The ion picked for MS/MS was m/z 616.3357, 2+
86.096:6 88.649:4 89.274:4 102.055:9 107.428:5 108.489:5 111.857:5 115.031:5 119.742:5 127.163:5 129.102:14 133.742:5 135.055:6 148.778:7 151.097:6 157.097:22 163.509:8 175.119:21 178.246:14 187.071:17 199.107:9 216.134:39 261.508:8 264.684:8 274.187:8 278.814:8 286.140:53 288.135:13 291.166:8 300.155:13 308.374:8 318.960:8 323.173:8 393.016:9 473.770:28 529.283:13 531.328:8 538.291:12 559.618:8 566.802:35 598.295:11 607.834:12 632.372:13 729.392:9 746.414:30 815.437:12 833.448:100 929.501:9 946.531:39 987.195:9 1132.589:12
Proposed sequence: VGELSNTEKVR (prob. 99%)
Elemental formula: C51H90N16O19
Calculated monoisotopic mass: 1230.6568 Da
Mass error: +0.0 ppm
Intensity explained: 66%
Cleavages seen: 9 of 10
Precursor neutral mass: 1230.657 Da
Residues whose order the peaks leave open: E8-K9
Labelled peaks:
86.096 → immonium L/I
102.055 → immonium E
129.102 → a2
157.097 → b2
175.119 → y1
187.071 → int(GE)
274.187 → y2
286.140 → b3
300.155 → int(GEL)
473.770 → y8++
529.283 → b10++
531.328 → y4
538.291 → y9++
566.802 → y10++
632.372 → y5
729.392 → y6-NH3
746.414 → y6
815.437 → y7-H2O
833.448 → y7
929.501 → y8-NH3
946.531 → y8
1132.589 → y10

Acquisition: The sample was taken from Prevotella intermedia ATCC 25611 = DSM 20706. Conditions of this sample: strain: ATCC 25611; medium: brain-heart infusion and tryptic soy broth with hemin, vitamin K and cysteine; time: 24 h growth. The digesting enzyme was trypsin. Tandem mass spectra were obtained on Orbitrap Fusion Lumos.